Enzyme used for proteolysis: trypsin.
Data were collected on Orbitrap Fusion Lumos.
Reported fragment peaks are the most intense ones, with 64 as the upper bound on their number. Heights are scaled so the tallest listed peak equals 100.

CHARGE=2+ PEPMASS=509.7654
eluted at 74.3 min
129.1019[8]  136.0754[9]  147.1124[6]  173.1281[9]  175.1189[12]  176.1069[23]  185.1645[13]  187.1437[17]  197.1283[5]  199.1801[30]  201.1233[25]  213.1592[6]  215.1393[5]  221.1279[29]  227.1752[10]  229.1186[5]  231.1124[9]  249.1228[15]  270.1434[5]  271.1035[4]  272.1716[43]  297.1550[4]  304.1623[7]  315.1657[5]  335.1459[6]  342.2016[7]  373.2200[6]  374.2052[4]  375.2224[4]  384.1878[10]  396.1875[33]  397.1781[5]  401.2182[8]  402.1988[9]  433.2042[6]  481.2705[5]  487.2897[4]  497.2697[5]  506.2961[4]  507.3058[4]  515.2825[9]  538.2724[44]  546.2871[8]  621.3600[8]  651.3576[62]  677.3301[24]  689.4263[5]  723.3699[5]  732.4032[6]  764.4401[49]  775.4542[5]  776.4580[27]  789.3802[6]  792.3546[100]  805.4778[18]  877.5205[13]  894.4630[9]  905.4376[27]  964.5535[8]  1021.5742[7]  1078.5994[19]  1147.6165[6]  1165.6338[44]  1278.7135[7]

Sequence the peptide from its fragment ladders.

Charge 2+ and m/z 509.7654 put the neutral mass of the precursor at 1017.516 Da.

Here is the y series, read from the C-terminus and starting from water plus a proton (19.018):
y1 175.1189: +156.1011 = R
y2 304.1623: +129.0434 = E
y3 433.2042: +129.0419 = E
y4 546.2871: +113.0829 = L/I
y5 677.3301: +131.0430 = M
y6 792.3546: +115.0245 = D
y7 905.4376: +113.0830 = L/I
What remains between the final y ion and the whole peptide (MH+)? 113.09 = L/I

b ladder as read from the N-terminus, with a proton (1.007) as the base:
b2 227.1752: +226.1679 = maybe L/I + L/I
b3 342.2016: +115.0264 = D

The matching peptide is LLDMLEER; 1017.516 Da is its calculated mass. The masses do not tell L from I, so that choice is not read from the ladders.

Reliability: near certain, 99%
Assigned peaks: 175.1189: y1 | 199.1801: a2 | 227.1752: b2 | 304.1623: y2 | 342.2016: b3 | 433.2042: y3 | 546.2871: y4 | 677.3301: y5 | 792.3546: y6 | 905.4376: y7